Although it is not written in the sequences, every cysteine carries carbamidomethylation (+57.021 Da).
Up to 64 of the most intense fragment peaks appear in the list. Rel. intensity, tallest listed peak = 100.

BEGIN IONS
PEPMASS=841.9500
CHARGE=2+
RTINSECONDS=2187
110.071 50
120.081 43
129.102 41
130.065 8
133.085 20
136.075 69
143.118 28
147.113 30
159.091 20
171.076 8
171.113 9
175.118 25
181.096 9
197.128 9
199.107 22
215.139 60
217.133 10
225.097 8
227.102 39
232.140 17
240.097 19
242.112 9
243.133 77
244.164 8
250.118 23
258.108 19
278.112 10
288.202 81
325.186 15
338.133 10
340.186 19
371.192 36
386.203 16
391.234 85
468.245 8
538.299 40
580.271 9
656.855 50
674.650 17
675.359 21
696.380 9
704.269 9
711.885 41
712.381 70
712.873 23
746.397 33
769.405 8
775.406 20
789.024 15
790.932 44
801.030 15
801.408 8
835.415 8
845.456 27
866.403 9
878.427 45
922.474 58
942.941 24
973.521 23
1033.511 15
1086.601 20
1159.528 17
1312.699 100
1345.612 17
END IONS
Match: LEQPEIQVAHFPFK, probability 99%
Modifications: none | Chemical formula: C80H119N19O21 | Theoretical neutral mass: 1681.8828 Da | Precursor error: +1.6 ppm | Intensity explained: 58% | Order not fixed by the main ion series: L1-E2, P12-F13
Matched peaks: 110.071 H immonium | 120.081 F immonium | 129.102 y1-H2O | 143.118 int VA-CO | 147.113 y1 | 171.113 int VA | 199.107 int PE-CO | 215.139 a2 | 227.102 int PE | 240.097 int EQ-H2O | 243.133 b2 | 258.108 int EQ | 340.186 int PEI | 371.192 b3 | 391.234 y3 | 468.245 b4 | 538.299 y4 | 656.855 y11^2 | 675.359 y5 | 711.885 y12-H2O^2 | 712.381 y12-H2O^2 M+1 | 746.397 y6 | 845.456 y7 | 973.521 y8 | 1086.601 y9 | 1312.699 y11

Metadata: Species sampled: Homo sapiens. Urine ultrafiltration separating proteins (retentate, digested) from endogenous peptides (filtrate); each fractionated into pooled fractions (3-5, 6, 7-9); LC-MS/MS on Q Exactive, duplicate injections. The sample: material: urine; clinical group: healthy; extract: protein fraction (ultrafiltration retentate, digested); fraction: fraction 6; method: LC-MS/MS, Q Exactive. The spectra were recorded with HCD fragmentation.